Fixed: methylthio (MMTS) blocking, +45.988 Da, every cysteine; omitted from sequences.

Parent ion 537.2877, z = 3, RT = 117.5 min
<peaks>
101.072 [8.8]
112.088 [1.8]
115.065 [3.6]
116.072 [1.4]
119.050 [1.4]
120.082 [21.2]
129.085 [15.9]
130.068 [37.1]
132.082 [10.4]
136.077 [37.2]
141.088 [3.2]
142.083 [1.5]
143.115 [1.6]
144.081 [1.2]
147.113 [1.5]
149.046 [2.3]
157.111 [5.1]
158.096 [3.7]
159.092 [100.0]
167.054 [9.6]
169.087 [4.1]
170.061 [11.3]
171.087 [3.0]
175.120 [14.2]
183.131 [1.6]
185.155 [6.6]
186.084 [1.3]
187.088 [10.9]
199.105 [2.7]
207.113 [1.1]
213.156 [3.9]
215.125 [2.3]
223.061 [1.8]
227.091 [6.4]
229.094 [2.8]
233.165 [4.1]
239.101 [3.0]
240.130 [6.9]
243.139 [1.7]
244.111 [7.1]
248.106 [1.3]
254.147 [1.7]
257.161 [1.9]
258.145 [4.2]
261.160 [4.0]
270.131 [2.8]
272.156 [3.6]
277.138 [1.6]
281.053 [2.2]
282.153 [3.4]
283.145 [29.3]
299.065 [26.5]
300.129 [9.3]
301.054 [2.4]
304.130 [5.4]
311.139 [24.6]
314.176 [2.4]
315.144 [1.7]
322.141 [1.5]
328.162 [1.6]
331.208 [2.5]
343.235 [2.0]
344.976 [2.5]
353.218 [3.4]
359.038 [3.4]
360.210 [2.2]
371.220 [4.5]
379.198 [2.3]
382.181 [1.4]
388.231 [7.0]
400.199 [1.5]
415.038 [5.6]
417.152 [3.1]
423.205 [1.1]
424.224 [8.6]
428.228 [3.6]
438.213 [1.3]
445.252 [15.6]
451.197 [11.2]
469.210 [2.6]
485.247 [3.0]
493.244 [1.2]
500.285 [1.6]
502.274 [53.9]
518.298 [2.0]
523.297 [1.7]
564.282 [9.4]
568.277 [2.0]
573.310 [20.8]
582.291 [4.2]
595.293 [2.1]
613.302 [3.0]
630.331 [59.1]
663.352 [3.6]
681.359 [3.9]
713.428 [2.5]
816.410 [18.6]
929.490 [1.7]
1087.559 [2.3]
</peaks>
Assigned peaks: 175.120 y1 | 331.208 y3 | 388.231 y4 | 445.252 y5 | 502.274 y6 | 573.310 y7 | 630.331 y8 | 816.410 y9 | 929.490 y10 | 1087.559 y12 | 311.139 b2 | 424.224 b3 | 523.297 b4 | 681.359 b6 | 257.161 y2-NH3 | 129.085 y2-NH3 2+ | 428.228 y5-NH3 | 485.247 y6-NH3 | 613.302 y8-NH3 | 400.199 y9-NH3 2+ | 663.352 b6-H2O | 283.145 a2 | 229.094 int(GGGG) | 233.165 int(FI-CO) | 258.145 int(VSA) | 261.160 int(FI) | 315.144 int(WGA) | 112.088 imm. R-NH3 | 120.082 imm. F | 136.077 imm. Y | 159.092 imm. W
Possible identities: {"YFIVSAIWGAGGGGVR": "very high, 99%"}
Error: +0.0 ppm
Share of listed intensity explained: 61%
Bonds covered: 12 of 15
Stretches of unproven order: Y1-F2, S5-A6, G14-V15

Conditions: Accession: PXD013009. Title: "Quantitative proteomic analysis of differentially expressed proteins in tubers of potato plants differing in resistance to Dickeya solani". The sample material stems from Solanum tuberosum. The study compares tuber proteomes of potato cultivars and diploid Solanum hybrid clones that are highly resistant or susceptible to the soft-rot bacterium Dickeya solani. Tubers were wounded and inoculated with bacteria, mock-inoculated with water, or left intact, and sampled 8 hours later for label-free proteomics. Recorded for this sample: material: tuber tissue. Protease used: trypsin. Instrument | Q Exactive.